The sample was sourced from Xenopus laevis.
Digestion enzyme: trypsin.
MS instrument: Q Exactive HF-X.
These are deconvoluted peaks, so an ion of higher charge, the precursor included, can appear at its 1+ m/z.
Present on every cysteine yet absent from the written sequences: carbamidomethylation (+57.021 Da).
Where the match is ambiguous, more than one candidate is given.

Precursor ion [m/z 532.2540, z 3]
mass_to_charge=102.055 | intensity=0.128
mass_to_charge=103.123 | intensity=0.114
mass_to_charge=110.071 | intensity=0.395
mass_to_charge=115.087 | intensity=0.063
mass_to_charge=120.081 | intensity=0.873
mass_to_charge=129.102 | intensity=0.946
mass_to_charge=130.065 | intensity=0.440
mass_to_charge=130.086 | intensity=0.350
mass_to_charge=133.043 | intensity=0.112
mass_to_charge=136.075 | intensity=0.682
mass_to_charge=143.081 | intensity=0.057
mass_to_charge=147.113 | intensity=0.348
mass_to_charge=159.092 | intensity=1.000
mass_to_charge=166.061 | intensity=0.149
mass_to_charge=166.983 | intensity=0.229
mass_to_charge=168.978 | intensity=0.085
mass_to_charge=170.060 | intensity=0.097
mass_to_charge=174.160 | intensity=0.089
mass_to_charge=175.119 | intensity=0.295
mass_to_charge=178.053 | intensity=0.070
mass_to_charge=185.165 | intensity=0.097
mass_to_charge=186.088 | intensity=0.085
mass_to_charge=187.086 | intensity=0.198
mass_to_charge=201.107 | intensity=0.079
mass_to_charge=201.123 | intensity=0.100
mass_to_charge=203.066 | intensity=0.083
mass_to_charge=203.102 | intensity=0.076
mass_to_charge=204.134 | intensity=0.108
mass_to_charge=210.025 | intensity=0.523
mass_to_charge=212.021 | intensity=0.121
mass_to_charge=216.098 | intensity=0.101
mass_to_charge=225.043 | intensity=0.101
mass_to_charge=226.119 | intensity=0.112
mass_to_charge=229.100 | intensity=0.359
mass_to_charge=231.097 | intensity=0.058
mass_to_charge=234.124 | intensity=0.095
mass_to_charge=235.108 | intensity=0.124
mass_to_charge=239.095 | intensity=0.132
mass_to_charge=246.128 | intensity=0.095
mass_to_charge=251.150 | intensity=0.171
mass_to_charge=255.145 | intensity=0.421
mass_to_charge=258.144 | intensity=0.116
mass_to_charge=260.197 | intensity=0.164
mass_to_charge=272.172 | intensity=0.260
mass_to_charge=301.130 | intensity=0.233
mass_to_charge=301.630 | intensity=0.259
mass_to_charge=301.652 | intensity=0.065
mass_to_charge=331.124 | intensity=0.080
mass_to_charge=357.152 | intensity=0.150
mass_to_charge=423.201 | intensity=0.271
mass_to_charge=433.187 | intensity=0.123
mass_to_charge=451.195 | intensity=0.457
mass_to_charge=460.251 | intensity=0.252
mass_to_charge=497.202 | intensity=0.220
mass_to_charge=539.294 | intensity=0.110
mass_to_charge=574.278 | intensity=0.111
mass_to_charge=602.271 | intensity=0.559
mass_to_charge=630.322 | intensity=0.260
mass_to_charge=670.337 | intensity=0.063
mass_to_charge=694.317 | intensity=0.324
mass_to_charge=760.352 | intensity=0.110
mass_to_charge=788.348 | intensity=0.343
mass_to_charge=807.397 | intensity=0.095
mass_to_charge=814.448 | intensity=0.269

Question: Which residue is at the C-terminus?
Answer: Lysine [K].

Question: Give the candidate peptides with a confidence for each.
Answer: HYGPFWLSM[+15.9949]ANAGK
Confidence: firm

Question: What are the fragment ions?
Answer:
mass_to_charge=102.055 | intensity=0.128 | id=?
mass_to_charge=103.123 | intensity=0.114 | id=?
mass_to_charge=110.071 | intensity=0.395 | id=imm(H)
mass_to_charge=115.087 | intensity=0.063 | id=?
mass_to_charge=120.081 | intensity=0.873 | id=imm(F)
mass_to_charge=129.102 | intensity=0.946 | id=y1-H2O
mass_to_charge=130.065 | intensity=0.440 | id=?
mass_to_charge=130.086 | intensity=0.350 | id=y1-NH3
mass_to_charge=133.043 | intensity=0.112 | id=?
mass_to_charge=136.075 | intensity=0.682 | id=imm(Y)
mass_to_charge=143.081 | intensity=0.057 | id=?
mass_to_charge=147.113 | intensity=0.348 | id=y1
mass_to_charge=159.092 | intensity=1.000 | id=imm(W)
mass_to_charge=166.061 | intensity=0.149 | id=?
mass_to_charge=166.983 | intensity=0.229 | id=?
mass_to_charge=168.978 | intensity=0.085 | id=?
mass_to_charge=170.060 | intensity=0.097 | id=?
mass_to_charge=174.160 | intensity=0.089 | id=?
mass_to_charge=175.119 | intensity=0.295 | id=?
mass_to_charge=178.053 | intensity=0.070 | id=?
mass_to_charge=185.165 | intensity=0.097 | id=?
mass_to_charge=186.088 | intensity=0.085 | id=?
mass_to_charge=187.086 | intensity=0.198 | id=?
mass_to_charge=201.107 | intensity=0.079 | id=?
mass_to_charge=201.123 | intensity=0.100 | id=?
mass_to_charge=203.066 | intensity=0.083 | id=?
mass_to_charge=203.102 | intensity=0.076 | id=?
mass_to_charge=204.134 | intensity=0.108 | id=y2
mass_to_charge=210.025 | intensity=0.523 | id=?
mass_to_charge=212.021 | intensity=0.121 | id=?
mass_to_charge=216.098 | intensity=0.101 | id=?
mass_to_charge=225.043 | intensity=0.101 | id=?
mass_to_charge=226.119 | intensity=0.112 | id=?
mass_to_charge=229.100 | intensity=0.359 | id=?
mass_to_charge=231.097 | intensity=0.058 | id=?
mass_to_charge=234.124 | intensity=0.095 | id=?
mass_to_charge=235.108 | intensity=0.124 | id=?
mass_to_charge=239.095 | intensity=0.132 | id=?
mass_to_charge=246.128 | intensity=0.095 | id=?
mass_to_charge=251.150 | intensity=0.171 | id=?
mass_to_charge=255.145 | intensity=0.421 | id=?
mass_to_charge=258.144 | intensity=0.116 | id=y3-NH3
mass_to_charge=260.197 | intensity=0.164 | id=?
mass_to_charge=272.172 | intensity=0.260 | id=?
mass_to_charge=301.130 | intensity=0.233 | id=b2
mass_to_charge=301.630 | intensity=0.259 | id=?
mass_to_charge=301.652 | intensity=0.065 | id=?
mass_to_charge=331.124 | intensity=0.080 | id=?
mass_to_charge=357.152 | intensity=0.150 | id=?
mass_to_charge=423.201 | intensity=0.271 | id=?
mass_to_charge=433.187 | intensity=0.123 | id=?
mass_to_charge=451.195 | intensity=0.457 | id=?
mass_to_charge=460.251 | intensity=0.252 | id=y5
mass_to_charge=497.202 | intensity=0.220 | id=?
mass_to_charge=539.294 | intensity=0.110 | id=?
mass_to_charge=574.278 | intensity=0.111 | id=a5
mass_to_charge=602.271 | intensity=0.559 | id=b5
mass_to_charge=630.322 | intensity=0.260 | id=y7-CH4SO
mass_to_charge=670.337 | intensity=0.063 | id=?
mass_to_charge=694.317 | intensity=0.324 | id=y7
mass_to_charge=760.352 | intensity=0.110 | id=a6
mass_to_charge=788.348 | intensity=0.343 | id=b6
mass_to_charge=807.397 | intensity=0.095 | id=y8
mass_to_charge=814.448 | intensity=0.269 | id=?

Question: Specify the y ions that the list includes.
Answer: y1, y2, y5, y7 and y8.

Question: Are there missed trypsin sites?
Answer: Missed cleavages: none.

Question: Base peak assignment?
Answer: That's imm(W) at m/z 159.092, in other words the immonium ion of tryptophan.